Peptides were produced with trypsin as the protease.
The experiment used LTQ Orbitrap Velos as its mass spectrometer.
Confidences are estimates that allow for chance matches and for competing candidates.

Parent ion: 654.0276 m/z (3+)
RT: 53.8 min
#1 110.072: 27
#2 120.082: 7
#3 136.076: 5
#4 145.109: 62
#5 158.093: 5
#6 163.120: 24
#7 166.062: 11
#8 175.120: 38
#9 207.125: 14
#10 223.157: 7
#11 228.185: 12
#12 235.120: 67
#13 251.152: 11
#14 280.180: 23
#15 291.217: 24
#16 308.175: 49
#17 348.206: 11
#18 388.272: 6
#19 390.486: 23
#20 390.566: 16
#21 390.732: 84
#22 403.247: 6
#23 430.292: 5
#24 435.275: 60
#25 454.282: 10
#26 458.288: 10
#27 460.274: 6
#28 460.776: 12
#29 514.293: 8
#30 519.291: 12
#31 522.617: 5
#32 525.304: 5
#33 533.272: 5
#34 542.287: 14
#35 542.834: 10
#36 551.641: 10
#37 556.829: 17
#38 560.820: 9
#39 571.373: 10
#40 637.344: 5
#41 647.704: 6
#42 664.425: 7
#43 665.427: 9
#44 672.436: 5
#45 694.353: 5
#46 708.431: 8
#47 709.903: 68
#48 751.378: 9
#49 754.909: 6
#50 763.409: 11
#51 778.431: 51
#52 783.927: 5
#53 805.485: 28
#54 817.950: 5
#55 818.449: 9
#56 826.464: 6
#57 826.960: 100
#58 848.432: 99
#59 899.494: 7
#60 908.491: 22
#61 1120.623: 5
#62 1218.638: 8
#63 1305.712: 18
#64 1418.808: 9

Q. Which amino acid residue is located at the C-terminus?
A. Residue: arginine (R).

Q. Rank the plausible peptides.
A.
* [iTRAQ4plex]-YPHLGQK[iTRAQ4plex]PGGSDFLR (high, 99%)

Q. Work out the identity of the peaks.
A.
- 110.072: imm H
- 120.082: imm F
- 136.076: imm Y
- 145.109: intact tag
- 158.093: y1-NH3
- 175.120: y1
- 207.125: int PH-CO
- 223.157: int HL-CO
- 235.120: int PH
- 251.152: int HL
- 280.180: a1
- 308.175: b1
- 348.206: int PHL
- 435.275: y3
- 458.288: int GQK[iTRAQ4plex]
- 514.293: a3
- 519.291: y13³⁺
- 533.272: y4-NH3
- 542.287: b3
- 551.641: y14³⁺
- 556.829: b7²⁺
- 560.820: y9²⁺
- 571.373: int LGQK[iTRAQ4plex]
- 694.353: y6
- 709.903: y12²⁺
- 751.378: y7
- 763.409: b12²⁺
- 778.431: y13²⁺
- 805.485: int PHLGQK[iTRAQ4plex]
- 817.950: y14-H2O²⁺
- 818.449: y14-NH3²⁺
- 826.960: y14²⁺
- 848.432: y8
- 1120.623: y9
- 1305.712: y11
- 1418.808: y12